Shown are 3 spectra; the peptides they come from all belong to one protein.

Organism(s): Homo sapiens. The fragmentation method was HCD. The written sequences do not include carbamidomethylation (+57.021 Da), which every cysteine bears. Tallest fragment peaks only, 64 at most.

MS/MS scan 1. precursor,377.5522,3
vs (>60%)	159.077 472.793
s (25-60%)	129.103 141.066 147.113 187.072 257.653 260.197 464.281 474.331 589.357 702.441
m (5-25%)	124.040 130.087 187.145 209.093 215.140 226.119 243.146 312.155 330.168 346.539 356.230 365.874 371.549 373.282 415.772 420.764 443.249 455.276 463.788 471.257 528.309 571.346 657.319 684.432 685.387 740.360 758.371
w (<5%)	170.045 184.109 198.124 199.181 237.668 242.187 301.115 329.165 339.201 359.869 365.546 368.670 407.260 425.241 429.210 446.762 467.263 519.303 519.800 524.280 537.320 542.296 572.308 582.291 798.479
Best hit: GENKLDTLIK [99%]
Identified fragments: 147.113 = y1; 260.197 = y2; 373.282 = y3; 187.145 = y3++; 474.331 = y4; 237.668 = y4++; 589.357 = y5; 702.441 = y6; 415.772 = y7++; 472.793 = y8++; 537.320 = y9++; 187.072 = b2; 301.115 = b3; 429.210 = b4; 542.296 = b5; 657.319 = b6; 329.165 = b6++; 758.371 = b7; 129.103 = y1-H2O; 130.087 = y1-NH3; 242.187 = y2-H2O; 571.346 = y5-H2O; 684.432 = y6-H2O; 407.260 = y7-NH3++; 463.788 = y8-H2O++; 464.281 = y8-NH3++; 528.309 = y9-H2O++; 524.280 = b5-H2O; 740.360 = b7-H2O; 159.077 = a2; 371.549 = p-H2O+++; 215.140 = TL internal; 243.146 = NK internal; 312.155 = LDT-H2O internal; 330.168 = LDT internal; 356.230 = NKL internal; 443.249 = LDTL internal; 471.257 = NKLD internal

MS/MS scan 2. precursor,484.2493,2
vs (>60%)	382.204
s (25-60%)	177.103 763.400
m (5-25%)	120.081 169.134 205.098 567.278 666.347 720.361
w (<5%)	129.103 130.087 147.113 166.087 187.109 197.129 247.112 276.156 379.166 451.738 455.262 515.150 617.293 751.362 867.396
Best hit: GFPVYQEK [99%]
Identified fragments: 147.113 = y1; 276.156 = y2; 567.278 = y4; 666.347 = y5; 763.400 = y6; 382.204 = y6++; 205.098 = b2; 129.103 = y1-H2O; 130.087 = y1-NH3; 177.103 = a2; 169.134 = PV-CO internal; 197.129 = PV internal; 617.293 = PVYQE internal; 120.081 = immonium F

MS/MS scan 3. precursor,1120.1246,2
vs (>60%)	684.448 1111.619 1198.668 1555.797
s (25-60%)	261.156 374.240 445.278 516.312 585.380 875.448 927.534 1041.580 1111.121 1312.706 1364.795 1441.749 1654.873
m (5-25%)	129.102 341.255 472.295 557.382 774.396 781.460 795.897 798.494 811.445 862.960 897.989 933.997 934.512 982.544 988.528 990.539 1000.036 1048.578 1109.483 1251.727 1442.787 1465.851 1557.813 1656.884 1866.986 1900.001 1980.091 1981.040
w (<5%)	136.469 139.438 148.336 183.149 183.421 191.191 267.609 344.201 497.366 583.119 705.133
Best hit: KIVMLVNENPLLTEEAALNK [99%]
Identified fragments: 261.156 = y2; 374.240 = y3; 445.278 = y4; 516.312 = y5; 774.396 = y7; 875.448 = y8; 988.528 = y9; 1198.668 = y11; 1312.706 = y12; 1441.749 = y13; 1555.797 = y14; 1654.873 = y15; 341.255 = b3; 472.295 = b4; 585.380 = b5; 684.448 = b6; 798.494 = b7; 927.534 = b8; 1041.580 = b9; 1251.727 = b11; 1364.795 = b12; 1465.851 = b13; 897.989 = b16++; 129.102 = y1-H2O; 1981.040 = y18-NH3; 990.539 = y18-H2O++; 781.460 = b7-NH3; 557.382 = a5; 1111.121 = p-H2O++; 1111.619 = p-NH3++; 344.201 = IVM internal

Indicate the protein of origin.
Ankyrin repeat and MYND domain-containing protein 2 (ANKMY2, Q8IV38).

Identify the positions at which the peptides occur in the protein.
KIVMLVNENPLLTEEAALNK (177-196), GENKLDTLIK (239-248), GFPVYQEK (258-265).

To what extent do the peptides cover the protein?
Residue count: 38 covered of 441 total (9%).